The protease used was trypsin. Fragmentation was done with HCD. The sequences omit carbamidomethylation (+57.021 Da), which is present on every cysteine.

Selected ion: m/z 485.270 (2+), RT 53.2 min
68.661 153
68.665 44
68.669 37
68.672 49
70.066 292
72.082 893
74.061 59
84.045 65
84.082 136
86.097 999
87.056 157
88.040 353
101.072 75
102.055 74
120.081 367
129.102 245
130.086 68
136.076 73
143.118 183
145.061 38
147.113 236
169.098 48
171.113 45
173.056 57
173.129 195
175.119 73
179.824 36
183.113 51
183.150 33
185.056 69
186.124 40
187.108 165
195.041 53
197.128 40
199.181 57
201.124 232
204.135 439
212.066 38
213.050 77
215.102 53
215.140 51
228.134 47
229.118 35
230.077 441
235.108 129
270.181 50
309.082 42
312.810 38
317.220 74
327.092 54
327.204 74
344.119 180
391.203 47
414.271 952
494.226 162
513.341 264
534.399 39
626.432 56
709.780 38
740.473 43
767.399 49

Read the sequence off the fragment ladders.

The precursor ion at m/z 485.270 carries charge 2+, so its neutral mass is 968.525 Da.

The y ladder begins at 19.018 (water plus a proton) and is read from the C-terminus:
y1 147.113: +128.095 = K
y2 204.135: +57.022 = G
y3 317.220: +113.085 = L/I
y4 414.271: +97.051 = P
y5 513.341: +99.070 = V
y6 626.432: +113.091 = L/I
y7 740.473: +114.041 = N
The last y ion falls 229.06 short of MH+, which corresponds to a gap that may be D + N (this step gives no order)

b ladder, read from the N-terminal end, beginning with a proton (1.007):
b2 230.077: +229.070 = a gap that may be D + N (this step gives no order)
b3 344.119: +114.042 = N

So far the sequence reads [229.070 Da]NLVPLGK, with masses in place of the unread parts. Mass does not tell L from I, so L stands for either.

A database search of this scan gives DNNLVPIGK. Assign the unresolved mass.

DN weighs 229.070, for the gap of 229.070.
The peptide's calculated mass is 968.529 Da.

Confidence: very high
Peaks accounted for: 70.07 is Imm-P; 72.08 is Imm-V; 84.08 is Imm-K-NH3; 86.10 is Imm-L/I; 87.06 is Imm-N; 88.04 is a1; 129.10 is y1-H2O; 130.09 is y1-NH3; 143.12 is IG-CO internal; 147.11 is y1; 171.11 is IG internal; 186.12 is y2-H2O; 187.11 is y2-NH3; 197.13 is VP internal; 204.14 is y2; 212.07 is b2-H2O; 213.05 is b2-NH3; 228.13 is NL internal; 230.08 is b2; 317.22 is y3; 327.09 is b3-NH3; 327.20 is NLV internal; 344.12 is b3; 414.27 is y4; 513.34 is y5; 626.43 is y6; 740.47 is y7